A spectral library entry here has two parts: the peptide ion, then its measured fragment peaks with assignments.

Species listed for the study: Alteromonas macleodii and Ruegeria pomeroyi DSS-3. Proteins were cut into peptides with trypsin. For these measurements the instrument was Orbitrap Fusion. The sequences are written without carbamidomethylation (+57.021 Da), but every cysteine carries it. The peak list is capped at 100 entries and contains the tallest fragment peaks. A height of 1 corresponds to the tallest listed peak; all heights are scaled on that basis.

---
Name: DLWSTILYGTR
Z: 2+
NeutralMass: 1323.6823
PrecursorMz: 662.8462
peak_mz: [157.133,158.092,159.091,163.737,167.082,169.133,171.113,175.119,183.112,183.149,185.128,186.087,187.086,187.107,187.144,197.128,199.107,201.088,201.123,201.142,214.119,215.139,219.149,227.103,227.174,228.113,229.118,233.164,242.149,242.186,243.132,246.158,247.144,256.107,257.092,260.197,261.160,274.119,276.165,284.161,286.139,287.175,313.187,316.161,332.197,333.189,350.134,357.156,374.176,375.224,415.198,432.246,433.207,449.201,479.226,496.251,503.284,545.329,585.271,609.334,609.425,692.393,698.360,722.418,807.425,823.464,874.476,892.483,893.491,894.455,910.498,993.519,1096.580,1140.585]
intensity: [0.303,0.022,1.000,0.011,0.011,0.021,0.026,0.156,0.028,0.016,0.244,0.013,0.030,0.017,0.027,0.030,0.018,0.015,0.397,0.016,0.021,0.027,0.197,0.017,0.014,0.013,0.116,0.016,0.021,0.021,0.015,0.013,0.055,0.023,0.016,0.112,0.023,0.024,0.024,0.026,0.051,0.068,0.018,0.053,0.168,0.178,0.083,0.050,0.018,0.031,0.057,0.100,0.020,0.026,0.029,0.234,0.018,0.065,0.022,0.329,0.019,0.078,0.019,0.165,0.055,0.194,0.060,0.020,0.027,0.314,0.587,0.154,0.185,0.093]
ann: [null,"y1-NH3","immonium W",null,null,null,null,"y1",null,null,null,null,null,null,"int. TI-CO","int. TI-H2O",null,null,"a2",null,null,"int. TI",null,null,"int. IL",null,"b2",null,null,null,null,null,null,"int. WS-H2O",null,null,null,"int. WS","y2",null,null,null,null,"y3-NH3",null,"y3",null,null,null,null,"b3",null,null,null,"y4-NH3","y4",null,null,"b5-H2O","y5",null,null,"b6-H2O","y6",null,"y7",null,"y8-H2O",null,null,"y8",null,"y9",null]
How sure: almost certain

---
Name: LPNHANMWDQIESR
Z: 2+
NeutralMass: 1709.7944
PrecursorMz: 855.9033
peak_mz: [156.076,158.092,175.119,178.133,181.108,183.149,203.084,209.103,210.159,211.144,212.102,224.114,229.130,235.082,237.122,245.123,252.108,262.092,262.151,267.107,280.103,305.134,306.117,307.177,321.167,323.146,325.186,332.132,349.161,351.140,362.182,380.193,391.194,403.172,420.201,424.145,434.252,437.187,461.168,462.178,462.245,493.275,504.277,505.288,533.284,534.233,559.222,614.323,615.307,624.320,630.306,632.335,647.324,685.301,693.814,724.802,733.318,733.813,742.318,747.364,750.834,751.337,756.326,761.335,778.365,781.839,790.852,799.360,799.864,825.380,838.400,838.880,846.896,847.390,906.420,907.425,908.409,933.441,966.390,1035.512,1036.502,1037.528,1039.510,1060.519,1064.484,1079.468,1133.565,1134.580,1152.603,1161.509,1162.493,1178.523,1207.516,1232.546,1249.560,1306.660,1386.618,1449.637,1483.648,1500.662]
intensity: [0.029,0.065,0.272,0.088,0.075,0.149,0.062,0.227,0.070,0.125,0.114,0.030,0.193,0.122,0.036,0.061,0.219,0.031,0.676,0.088,0.031,0.070,0.031,0.104,0.029,0.161,0.072,0.058,0.174,0.132,0.073,0.184,0.196,0.060,0.176,0.063,0.228,0.035,0.078,0.048,0.236,0.067,0.104,0.156,0.183,0.033,0.061,0.086,0.086,0.032,0.046,0.678,0.082,0.073,0.500,0.070,0.031,0.146,0.094,0.343,0.117,0.154,0.125,0.032,0.095,0.066,0.335,0.459,0.511,0.081,0.059,0.065,0.089,0.305,0.144,0.178,0.100,0.484,0.065,0.071,0.071,0.028,0.116,0.081,0.333,0.161,0.032,0.072,0.102,0.112,0.074,0.899,0.083,0.033,1.000,0.068,0.346,0.033,0.067,0.393]
ann: [null,"y1-NH3","y1",null,"int. HA-CO","a2",null,"int. HA",null,"b2","int. PN","int. NH-CO",null,null,null,"y2-NH3","int. NH",null,"y2",null,null,null,null,"b3-H2O",null,"int. NHA","b3",null,"int. PNH",null,null,null,"y3",null,"int. PNHA",null,"a4","int. NHAN",null,null,"b4",null,"y4","a5","b5",null,null,"y5-H2O","y5-NH3",null,null,"y5","b6","y11-NH3 2+","y11 2+",null,null,null,"y12-NH3 2+","y6","y12 2+","y12 2+ 13C",null,"b7-NH3","b7",null,"y13-NH3 2+","y13 2+","y13 2+ 13C",null,null,null,"p-H2O 2+","p-NH3 2+",null,null,null,"y7",null,null,null,null,null,null,"y8","b9",null,null,null,null,null,"y9",null,null,"y10",null,"y11",null,"y12-NH3","y12"]
How sure: almost certain

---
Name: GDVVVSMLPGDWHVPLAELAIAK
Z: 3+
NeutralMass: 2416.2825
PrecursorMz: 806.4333
peak_mz: [157.134,171.149,173.056,185.128,187.108,191.085,199.144,200.102,200.138,201.123,204.135,217.134,218.150,219.080,226.118,227.102,229.118,244.129,245.129,270.108,272.124,282.180,291.166,300.136,300.157,314.173,318.149,324.146,325.188,326.171,331.234,332.163,343.198,358.212,359.158,371.193,402.272,411.224,423.214,428.193,429.253,440.214,442.267,447.257,456.185,458.226,470.260,472.185,472.290,515.357,524.307,534.289,551.769,557.301,565.251,571.253,585.372,593.246,594.237,595.345,608.311,643.830,644.319,647.372,664.322,692.313,708.439,746.442,797.457,798.458,808.943,857.483,865.489,874.498,924.405,925.572,936.475,937.462,945.538,973.476,974.517,975.022,983.528,1023.472,1024.057,1024.632,1025.671,1051.486,1058.629,1102.532,1122.535,1161.698,1215.619,1286.646,1347.786,1399.745,1400.741,1421.656,1616.877,1617.873]
intensity: [0.040,0.146,0.058,0.043,0.043,0.062,0.130,0.039,0.051,0.117,0.037,0.130,0.204,0.134,0.041,0.041,0.152,0.150,0.133,0.131,1.000,0.042,0.154,0.072,0.165,0.047,0.085,0.074,0.056,0.124,0.117,0.052,0.232,0.075,0.044,0.473,0.075,0.072,0.076,0.061,0.037,0.046,0.060,0.087,0.064,0.055,0.076,0.049,0.043,0.065,0.051,0.138,0.079,0.051,0.072,0.065,0.071,0.212,0.061,0.142,0.094,0.072,0.055,0.176,0.068,0.309,0.048,0.091,0.065,0.080,0.430,0.039,0.089,0.055,0.048,0.576,0.097,0.056,0.103,0.040,0.099,0.139,0.039,0.118,0.041,0.094,0.062,0.039,0.042,0.075,0.060,0.104,0.047,0.084,0.047,0.053,0.056,0.050,0.146,0.193]
ann: [null,null,"b2",null,null,null,null,null,"y2-H2O","y2-NH3",null,null,"y2",null,null,null,null,"a3",null,"int. PGD","b3","int. PLA",null,"int. VSM-H2O",null,"int. DVV","int. VSM",null,null,null,"y3","int. SML","a4",null,null,"b4","y4","int. PLAE","int. WHV",null,null,null,"a5",null,"int. PGDW",null,"b5",null,null,"y5","int. PLAEL",null,null,null,null,null,null,"int. PGDWH",null,"int. PLAELA",null,null,null,null,null,"int. PGDWHV",null,null,null,null,"y15 2+",null,"y16 2+",null,null,"y9",null,null,null,null,"y18 2+","y18 2+ 13C",null,null,"y19 2+","y10",null,null,null,null,null,"y11",null,null,"y12",null,null,null,"y15","y15 13C"]
How sure: almost certain

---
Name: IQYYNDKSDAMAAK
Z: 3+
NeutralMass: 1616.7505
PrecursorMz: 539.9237
peak_mz: [155.080,158.092,159.076,159.091,166.086,171.112,173.092,175.119,183.076,185.091,187.071,191.081,197.128,200.102,200.139,201.122,207.112,208.096,213.087,214.118,214.154,215.139,218.149,225.123,226.118,230.077,233.090,235.106,240.134,242.149,244.165,245.122,246.124,247.106,262.150,264.134,272.171,278.112,285.154,289.131,289.186,292.128,296.124,299.138,304.131,311.135,322.153,327.132,333.187,341.145,350.148,367.159,393.139,405.213,420.225,432.256,468.721,489.276,491.265,496.225,517.235,523.231,525.750,545.338,560.314,561.321,571.286,573.297,587.325,604.273,606.289,607.281,642.335,659.312,660.372,680.218,688.810,691.359,692.359,693.323,730.342,734.393,743.375,743.831,744.324,745.317,748.368,762.393,763.393,775.400,821.423,864.437,865.431,936.438,937.443,997.391,1045.763,1050.482,1068.423,1213.528]
intensity: [0.186,0.142,0.064,0.068,0.059,0.078,0.066,0.652,0.139,0.174,0.066,0.259,0.131,0.063,0.075,0.121,0.072,0.164,0.063,0.151,0.063,0.147,0.601,0.366,0.082,0.114,0.060,0.048,0.058,0.550,0.050,0.056,0.082,0.202,0.076,0.345,1.000,0.146,0.075,0.219,0.340,0.150,0.065,0.810,0.057,0.235,0.262,0.196,0.514,0.072,0.165,0.057,0.070,0.054,0.148,0.364,0.054,0.049,0.256,0.060,0.056,0.078,0.337,0.075,0.202,0.234,0.140,0.058,0.181,0.059,0.181,0.348,0.075,0.050,0.049,0.050,0.519,0.058,0.254,0.584,0.187,0.126,0.139,0.146,0.446,0.071,0.057,0.073,0.242,0.199,0.273,0.063,0.065,0.139,0.140,0.133,0.059,0.339,0.072,0.060]
ann: [null,null,null,null,null,null,null,null,null,null,null,null,null,null,"y2-H2O","y2-NH3",null,null,null,null,"a2",null,"y2","b2-NH3",null,null,null,null,null,"b2",null,null,null,null,null,null,null,null,null,null,"y3",null,null,null,null,null,null,null,null,null,null,null,"int. YND","b3","y4",null,"y9 2+",null,"y5",null,"y10-NH3 2+",null,"y10 2+",null,null,null,null,null,null,null,"y6","y11 2+",null,null,null,null,"y12 2+",null,null,"y7",null,null,null,"y13-H2O 2+","y13-NH3 2+",null,null,null,null,null,"y8",null,null,"y9","y9 13C",null,null,"y10",null,null]
How sure: almost certain